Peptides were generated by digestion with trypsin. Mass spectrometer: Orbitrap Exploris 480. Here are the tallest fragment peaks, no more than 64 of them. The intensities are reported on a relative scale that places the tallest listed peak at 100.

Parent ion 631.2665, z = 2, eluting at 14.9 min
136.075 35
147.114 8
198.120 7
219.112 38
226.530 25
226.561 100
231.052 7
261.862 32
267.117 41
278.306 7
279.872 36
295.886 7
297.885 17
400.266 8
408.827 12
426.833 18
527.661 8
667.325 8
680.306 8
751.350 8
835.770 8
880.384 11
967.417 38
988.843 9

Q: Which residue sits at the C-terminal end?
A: Lysine, written K.

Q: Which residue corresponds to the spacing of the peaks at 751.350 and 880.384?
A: The residue matching the gap of 129.034 is glutamate (E), residue mass 129.043.

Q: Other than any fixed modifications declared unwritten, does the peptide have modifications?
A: No, none to report.

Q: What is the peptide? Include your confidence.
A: YMSEATSTDEK, 99%

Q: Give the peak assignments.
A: a2 267.117 | y9 967.417 | immonium Y 136.075 | y8 880.384 | y7 751.350 | y1 147.114 | y6 680.306

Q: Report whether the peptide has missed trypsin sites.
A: No site was missed.

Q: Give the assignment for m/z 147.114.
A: The signal at m/z 147.114 corresponds to y1, namely the last residue (K), charge 1+.

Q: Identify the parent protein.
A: Heat shock protein 70 (FOMPIDRAFT_1025113, S8DVH0, Fomitopsis schrenkii), residues 661 to 671.

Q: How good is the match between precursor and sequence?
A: The m/z calculates to 631.2663, so the error is +0.4 ppm.